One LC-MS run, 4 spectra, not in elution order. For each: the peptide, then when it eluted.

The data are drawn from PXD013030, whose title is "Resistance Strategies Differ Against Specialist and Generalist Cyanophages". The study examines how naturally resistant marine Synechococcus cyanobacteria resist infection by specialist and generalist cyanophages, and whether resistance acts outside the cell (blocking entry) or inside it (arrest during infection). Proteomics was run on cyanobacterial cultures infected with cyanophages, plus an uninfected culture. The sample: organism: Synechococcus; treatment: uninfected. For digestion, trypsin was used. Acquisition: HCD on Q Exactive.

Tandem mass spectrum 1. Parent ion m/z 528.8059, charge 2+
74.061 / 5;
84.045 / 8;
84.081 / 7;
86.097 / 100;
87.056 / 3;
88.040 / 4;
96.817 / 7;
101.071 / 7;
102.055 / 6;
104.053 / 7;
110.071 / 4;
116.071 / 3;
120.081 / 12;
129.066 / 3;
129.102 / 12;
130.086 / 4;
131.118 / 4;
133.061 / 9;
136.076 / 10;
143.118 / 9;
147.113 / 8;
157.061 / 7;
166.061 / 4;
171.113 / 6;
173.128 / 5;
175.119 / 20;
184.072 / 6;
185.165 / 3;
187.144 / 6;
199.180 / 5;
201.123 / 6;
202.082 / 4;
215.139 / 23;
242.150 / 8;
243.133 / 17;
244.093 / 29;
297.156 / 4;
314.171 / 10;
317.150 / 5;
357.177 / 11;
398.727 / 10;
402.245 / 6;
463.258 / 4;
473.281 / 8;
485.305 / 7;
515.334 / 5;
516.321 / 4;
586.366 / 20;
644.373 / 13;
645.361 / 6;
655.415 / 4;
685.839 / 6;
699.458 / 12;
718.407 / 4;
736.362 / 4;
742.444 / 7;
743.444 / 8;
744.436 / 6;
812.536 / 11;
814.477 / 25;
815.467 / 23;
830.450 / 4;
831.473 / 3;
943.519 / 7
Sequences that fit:
1) IQ[Deamidated]AVELINR 0.99
What each peak is:
mz,ion
86.097,imm(L/I)
814.477,y7
215.139,a2
175.119,y1
243.133,b2
644.373,y5
314.171,b3
84.045,imm(E-18)
743.444,y6
943.519,y8
102.055,imm(E)
402.245,y3
515.334,y4
463.258,y8-18^2
87.056,imm(N)
Elution time: 125.1 minutes

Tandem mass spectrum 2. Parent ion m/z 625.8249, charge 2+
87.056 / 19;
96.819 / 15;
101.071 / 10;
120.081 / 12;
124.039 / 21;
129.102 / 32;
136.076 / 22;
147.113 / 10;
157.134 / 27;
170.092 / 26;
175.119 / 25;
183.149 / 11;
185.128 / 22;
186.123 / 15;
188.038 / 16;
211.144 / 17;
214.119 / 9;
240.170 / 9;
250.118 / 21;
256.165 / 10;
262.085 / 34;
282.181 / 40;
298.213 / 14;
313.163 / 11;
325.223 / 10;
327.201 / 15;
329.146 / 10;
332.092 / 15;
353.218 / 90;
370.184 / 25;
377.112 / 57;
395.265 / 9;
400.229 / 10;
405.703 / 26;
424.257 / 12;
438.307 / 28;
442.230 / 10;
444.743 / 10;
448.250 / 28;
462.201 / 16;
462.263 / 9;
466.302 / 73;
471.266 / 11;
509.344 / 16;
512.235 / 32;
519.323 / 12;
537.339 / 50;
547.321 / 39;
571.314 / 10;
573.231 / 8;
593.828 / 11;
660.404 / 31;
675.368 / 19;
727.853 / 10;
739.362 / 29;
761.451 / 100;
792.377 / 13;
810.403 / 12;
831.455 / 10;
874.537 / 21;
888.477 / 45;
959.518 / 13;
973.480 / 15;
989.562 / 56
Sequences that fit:
1) [Carbamidomethyl]-GM[Oxidation]DITIVTTAR 0.85
2) none of these 0.15
What each peak is:
mz,ion
761.451,y7
377.112,b3
989.562,y9
547.321,y5
262.085,b2
660.404,y6
448.250,y4
175.119,y1
874.537,y8
87.056,a1
593.828,p-64^2
573.231,b5-18
Elution time: 100.9 minutes

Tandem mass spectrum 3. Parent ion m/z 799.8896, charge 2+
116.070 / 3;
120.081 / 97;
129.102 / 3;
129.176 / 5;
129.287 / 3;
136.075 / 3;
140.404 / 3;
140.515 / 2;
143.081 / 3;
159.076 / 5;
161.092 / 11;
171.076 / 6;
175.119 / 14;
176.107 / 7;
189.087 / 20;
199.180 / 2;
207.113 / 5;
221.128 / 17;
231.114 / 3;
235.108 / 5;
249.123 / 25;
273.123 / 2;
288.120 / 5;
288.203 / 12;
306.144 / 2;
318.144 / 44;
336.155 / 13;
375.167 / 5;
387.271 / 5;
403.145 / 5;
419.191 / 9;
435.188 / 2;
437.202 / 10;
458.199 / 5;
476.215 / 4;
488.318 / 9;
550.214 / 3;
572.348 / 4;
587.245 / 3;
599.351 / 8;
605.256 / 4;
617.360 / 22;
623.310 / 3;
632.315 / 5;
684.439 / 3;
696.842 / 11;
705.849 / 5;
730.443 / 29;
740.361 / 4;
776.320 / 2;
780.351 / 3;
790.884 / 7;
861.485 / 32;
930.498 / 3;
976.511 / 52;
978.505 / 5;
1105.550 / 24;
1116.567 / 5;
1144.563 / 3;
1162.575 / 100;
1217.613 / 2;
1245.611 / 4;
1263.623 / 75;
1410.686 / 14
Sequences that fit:
1) TSFTGEDMLT[Formyl]TVLR 0.85
2) none of these 0.15
What each peak is:
mz,ion
1162.575,y10
120.081,imm(F)
1263.623,y11
976.511,y8
318.144,b3-18
861.485,y7
730.443,y6
249.123,FT internal
1105.550,y9
617.360,y5
189.087,b2
221.128,FT-28 internal
1410.686,y12
175.119,y1
336.155,b3
288.203,y2
161.092,a2
696.842,y12-18^2
437.202,b4
488.318,y4
419.191,b4-18
599.351,y5-18
790.884,p-18^2
171.076,b2-18
207.113,SF-28 internal
705.849,y12^2
159.076,TG internal
403.145,TGED internal
235.108,SF internal
632.315,y11^2
288.120,TGE internal
387.271,y3
1245.611,y11-18
605.256,b6-18
476.215,b5-18
740.361,y13-18^2
1144.563,y10-18
623.310,y11-18^2
231.114,FT-18 internal
306.144,FTG internal
435.188,FTGE internal
Elution time: 204.2 minutes

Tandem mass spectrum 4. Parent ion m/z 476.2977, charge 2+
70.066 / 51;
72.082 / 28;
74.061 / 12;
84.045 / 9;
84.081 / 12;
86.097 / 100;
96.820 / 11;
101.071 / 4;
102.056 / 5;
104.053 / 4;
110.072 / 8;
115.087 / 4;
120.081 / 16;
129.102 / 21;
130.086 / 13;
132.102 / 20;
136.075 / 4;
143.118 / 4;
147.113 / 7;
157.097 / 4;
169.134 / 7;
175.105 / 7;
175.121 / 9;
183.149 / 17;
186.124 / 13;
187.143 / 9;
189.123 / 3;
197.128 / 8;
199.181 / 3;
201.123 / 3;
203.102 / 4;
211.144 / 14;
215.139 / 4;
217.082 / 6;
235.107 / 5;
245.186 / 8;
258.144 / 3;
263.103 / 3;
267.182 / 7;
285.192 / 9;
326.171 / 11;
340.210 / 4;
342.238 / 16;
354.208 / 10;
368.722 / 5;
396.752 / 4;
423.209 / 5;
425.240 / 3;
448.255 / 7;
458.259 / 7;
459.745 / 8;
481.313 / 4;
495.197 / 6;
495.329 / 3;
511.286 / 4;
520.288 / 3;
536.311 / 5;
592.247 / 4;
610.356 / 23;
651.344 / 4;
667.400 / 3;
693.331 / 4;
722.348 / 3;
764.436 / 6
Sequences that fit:
1) GKVPVEPLL 0.99
What each peak is:
mz,ion
86.097,imm(L/I)
70.066,imm(P)
72.082,imm(V)
610.356,b6
132.102,y1
183.149,PL-28 internal
342.238,y3
211.144,PL internal
186.124,b2
84.081,imm(K-17)
326.171,PVE internal
354.208,b7^2
285.192,b3
84.045,imm(E-18)
197.128,VP internal
245.186,y2
169.134,VP-28 internal
267.182,b3-18
102.056,imm(E)
536.311,PVEPL internal
481.313,b5
425.240,VPVE internal
667.400,y6
Elution time: 127.9 minutes